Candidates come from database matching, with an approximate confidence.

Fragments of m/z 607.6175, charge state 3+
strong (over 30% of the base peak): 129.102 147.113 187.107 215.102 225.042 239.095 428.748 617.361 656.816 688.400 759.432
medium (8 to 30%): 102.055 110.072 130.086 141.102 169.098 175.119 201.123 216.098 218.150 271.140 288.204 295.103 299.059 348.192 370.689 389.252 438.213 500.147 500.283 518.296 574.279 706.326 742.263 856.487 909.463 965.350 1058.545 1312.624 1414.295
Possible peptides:
#1 EGDSM[Oxidation]QVDSPAAVEK[GG]K (firm)
Calculated mass: 1819.8258 Da | Mass error: +2.7 ppm | Explained intensity: 41% | Bond coverage: 8 of 15 | Neutral mass: 1819.831 Da
Fragment ions: a1 at 102.055; y1-18 at 129.102; y1-17 at 130.086; y1 at 147.113; y2 at 389.252; y7^2+ at 428.748; y3-18 at 500.283; y3 at 518.296; y4 at 617.361; y5 at 688.400; y6 at 759.432; y7 at 856.487; b9 at 965.350; y9 at 1058.545

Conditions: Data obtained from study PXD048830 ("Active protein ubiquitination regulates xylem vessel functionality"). This sample is of Arabidopsis thaliana origin. Recorded for this sample: material: seedling; treatment: dexamethasone (DEX); dose: 10 uM; time: 6 h; medium: Murashige and Skoog medium; extract: ubiquitin remnant (K-ε-GG) peptide immunoprecipitation. Protease used: trypsin. MS2 spectra: HCD, acquired on Q Exactive Plus.